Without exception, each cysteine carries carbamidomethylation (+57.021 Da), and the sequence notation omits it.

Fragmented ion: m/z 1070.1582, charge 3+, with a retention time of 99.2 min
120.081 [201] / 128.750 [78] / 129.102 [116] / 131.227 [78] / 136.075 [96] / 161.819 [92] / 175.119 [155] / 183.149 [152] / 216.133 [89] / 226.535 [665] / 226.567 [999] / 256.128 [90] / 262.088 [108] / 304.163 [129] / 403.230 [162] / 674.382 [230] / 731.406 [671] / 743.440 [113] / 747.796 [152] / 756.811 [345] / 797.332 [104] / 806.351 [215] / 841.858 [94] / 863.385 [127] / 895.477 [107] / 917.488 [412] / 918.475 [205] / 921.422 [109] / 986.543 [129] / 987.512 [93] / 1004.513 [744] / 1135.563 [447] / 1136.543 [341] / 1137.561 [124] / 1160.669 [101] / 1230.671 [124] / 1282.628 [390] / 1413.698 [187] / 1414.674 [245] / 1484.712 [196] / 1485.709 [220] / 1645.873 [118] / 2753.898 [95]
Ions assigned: y1 +R 175.119 | y2 +E 304.163 | y3 +V 403.230 | y6 +GTL 674.382 | y7 +G 731.406 | y8 +W 917.488 | y9 +S 1004.513 | y10 +M 1135.563 | y11 +F 1282.628 | y13 +AM 1484.712 | b2 +TC 262.088 | b14 2+ 756.811 | b15 2+ +V 806.351 | b14-H2O 2+ 747.796 | b15-H2O 2+ 797.332 | SK internal 216.133 | Imm-F 120.081 | y13 13C 1485.709
Plausible peptides:
#1 TCNDTVSKETSSSDVIAMFMSWGGTLVER	good
PTMs: only the fixed ones; Chemical formula: C134H214N36O49S3; Order taken from the database: T1-C2, N3-D14, A17-M18, G24-L26

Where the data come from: The sample was prepared from Fervidobacterium changbaicum. Conditions of this sample: strain: CBS-1; genome: CP026721. Enzymatic digestion was performed using trypsin. Instrument for these spectra: Orbitrap Exploris 480.